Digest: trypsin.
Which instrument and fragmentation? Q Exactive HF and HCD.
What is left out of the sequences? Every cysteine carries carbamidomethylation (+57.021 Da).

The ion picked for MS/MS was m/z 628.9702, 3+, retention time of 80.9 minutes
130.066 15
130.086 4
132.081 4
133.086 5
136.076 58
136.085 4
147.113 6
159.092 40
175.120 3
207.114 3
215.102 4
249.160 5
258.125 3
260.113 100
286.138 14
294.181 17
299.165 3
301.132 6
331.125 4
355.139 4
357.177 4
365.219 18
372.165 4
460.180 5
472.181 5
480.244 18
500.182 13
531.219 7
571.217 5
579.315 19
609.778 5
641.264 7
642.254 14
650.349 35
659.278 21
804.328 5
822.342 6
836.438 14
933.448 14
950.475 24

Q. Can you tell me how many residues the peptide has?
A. The peptide is 16 residues long.

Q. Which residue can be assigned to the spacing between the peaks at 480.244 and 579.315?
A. Gap 99.071: valine (V), residue mass 99.068.

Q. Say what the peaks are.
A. 130.086 [y1-NH3] | 136.076 [imm(Y)] | 147.113 [y1] | 159.092 [imm(W)] | 215.102 [int. VD] | 258.125 [int. WA] | 286.138 [int. AVD] | 294.181 [y2] | 301.132 [int. NW] | 331.125 [b3] | 357.177 [int. AVDA] | 365.219 [y3] | 372.165 [int. NWA] | 460.180 [int. SDWA] | 480.244 [y4] | 500.182 [b4-NH3] | 571.217 [b5-NH3] | 579.315 [y5] | 641.264 [b6-H2O] | 642.254 [b6-NH3] | 650.349 [y6] | 659.278 [b6] | 804.328 [b7-H2O] | 822.342 [b7] | 836.438 [y7] | 933.448 [y8-NH3] | 950.475 [y8]

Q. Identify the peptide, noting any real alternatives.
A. QSDWAAYLNWAVDAFK
ID confidence: very strong, 99%
Alternatives: none in contention

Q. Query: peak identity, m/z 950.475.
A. m/z 950.475 is identified as y8, representing the last 8 residues (NWAVDAFK), charge 1+.

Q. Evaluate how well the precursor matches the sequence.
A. Computed m/z 628.9687, giving +2.4 ppm error.

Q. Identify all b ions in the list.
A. b3, b6 and b7.